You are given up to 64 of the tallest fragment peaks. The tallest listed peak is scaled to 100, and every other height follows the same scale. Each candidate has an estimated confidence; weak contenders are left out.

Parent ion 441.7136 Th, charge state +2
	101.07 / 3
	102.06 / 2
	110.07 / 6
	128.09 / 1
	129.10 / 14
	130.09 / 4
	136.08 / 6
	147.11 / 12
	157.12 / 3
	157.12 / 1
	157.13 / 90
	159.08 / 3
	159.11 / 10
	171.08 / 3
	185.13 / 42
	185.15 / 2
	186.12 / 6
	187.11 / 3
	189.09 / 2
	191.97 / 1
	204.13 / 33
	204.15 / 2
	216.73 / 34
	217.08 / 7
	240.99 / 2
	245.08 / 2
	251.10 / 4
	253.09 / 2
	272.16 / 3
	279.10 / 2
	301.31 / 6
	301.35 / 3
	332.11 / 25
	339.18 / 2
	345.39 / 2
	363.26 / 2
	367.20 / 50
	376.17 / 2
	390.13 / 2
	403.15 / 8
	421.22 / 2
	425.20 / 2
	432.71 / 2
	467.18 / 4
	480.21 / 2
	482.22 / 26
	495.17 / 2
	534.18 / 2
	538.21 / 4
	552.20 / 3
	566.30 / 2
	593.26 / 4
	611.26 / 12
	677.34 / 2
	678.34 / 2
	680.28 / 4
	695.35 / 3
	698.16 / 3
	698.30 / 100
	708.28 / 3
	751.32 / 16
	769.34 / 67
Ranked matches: {"LASEDYGK": "99%"}
Modifications: none
Formula: C38H59N9O15
Mass error: -0.5 ppm
Explained intensity: 82%
Cleavages seen: 7 of 7
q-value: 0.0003
Protein: Spectrin alpha chain, non-erythrocytic 1 (Sptan1, P16546)
Residues: 1681-1688
Protein's organism: Mus musculus
Cleavage: one end was not made by the enzyme
Residues the ladder does not order: none
Annotation:
698.30,y(6)+
157.13,a(2)+
769.34,y(7)+
367.20,y(3)+
185.13,b(2)+
204.13,y(2)+
482.22,y(4)+
332.11,int. SED
751.32,y(7)-H2O+
129.10,y(1)-H2O+
611.26,y(5)+
147.11,y(1)+
403.15,int. ASED
217.08,int. SE
186.12,y(2)-H2O+
136.08,imm. Y
593.26,y(5)-H2O+
130.09,y(1)-NH3+
251.10,int. DY-CO
680.28,y(6)-H2O+
159.08,int. AS
272.16,b(3)+
187.11,y(2)-NH3+
245.08,int. ED
189.09,int. SE-CO
279.10,int. DY
495.17,int. SEDY
102.06,imm. E
432.71,p-H2O++
376.17,y(7)-H2O++

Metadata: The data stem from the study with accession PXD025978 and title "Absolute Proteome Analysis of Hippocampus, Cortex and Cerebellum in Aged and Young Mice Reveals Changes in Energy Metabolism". Sample origin: Mus musculus. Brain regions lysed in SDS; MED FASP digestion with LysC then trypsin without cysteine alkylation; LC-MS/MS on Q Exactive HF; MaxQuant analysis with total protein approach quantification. Conditions of this sample: strain: C57BL/10J; extract: SDS lysate, MED FASP LysC and trypsin digest. Digestion: trypsin. For these measurements the instrument was Q Exactive HF and fragmentation was done by HCD.